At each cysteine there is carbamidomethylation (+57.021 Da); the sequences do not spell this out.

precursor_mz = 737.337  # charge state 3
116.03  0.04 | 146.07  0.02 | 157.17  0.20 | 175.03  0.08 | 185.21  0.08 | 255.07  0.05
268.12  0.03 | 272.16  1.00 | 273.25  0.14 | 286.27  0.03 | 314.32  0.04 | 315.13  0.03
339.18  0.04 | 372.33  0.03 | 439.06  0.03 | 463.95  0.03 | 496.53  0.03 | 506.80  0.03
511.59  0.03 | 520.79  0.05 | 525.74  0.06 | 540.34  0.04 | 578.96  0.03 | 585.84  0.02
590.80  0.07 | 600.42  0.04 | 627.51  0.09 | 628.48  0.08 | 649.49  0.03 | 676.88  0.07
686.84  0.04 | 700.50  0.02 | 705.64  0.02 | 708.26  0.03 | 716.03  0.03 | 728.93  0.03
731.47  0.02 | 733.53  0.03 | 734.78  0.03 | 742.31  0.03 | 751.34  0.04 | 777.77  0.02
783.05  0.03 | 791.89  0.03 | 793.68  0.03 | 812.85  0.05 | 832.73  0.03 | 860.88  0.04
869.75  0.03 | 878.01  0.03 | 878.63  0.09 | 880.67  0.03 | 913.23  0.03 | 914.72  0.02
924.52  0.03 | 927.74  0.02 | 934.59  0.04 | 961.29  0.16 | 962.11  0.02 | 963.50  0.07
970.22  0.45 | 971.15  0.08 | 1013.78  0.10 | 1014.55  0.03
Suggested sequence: ALTADDLQDRYHTYCDPR, almost certain, 99%
Modified residues: only the fixed ones; Monoisotopic mass: 2208.9858 Da; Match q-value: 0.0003; Neutral mass: 2208.989 Da
What each peak is:
175.03	y1+
272.16	y2+
1013.78	y16++
185.21	b2+
286.27	b3+
970.22	b16++
268.12	b3-H2O+
339.18	b4-H2O+
157.17	a2+ or y1-H2O+
961.29	b16-H2O++ or b16-NH3++

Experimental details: The biological source of the sample is Methylorubrum extorquens PA1. The sample: strain: PA1; material: bacterial cells. Protease: trypsin. The mass spectrometer used was Orbitrap Fusion, with HCD as the fragmentation method. Expect fragment mass errors of up to 0.5 m/z.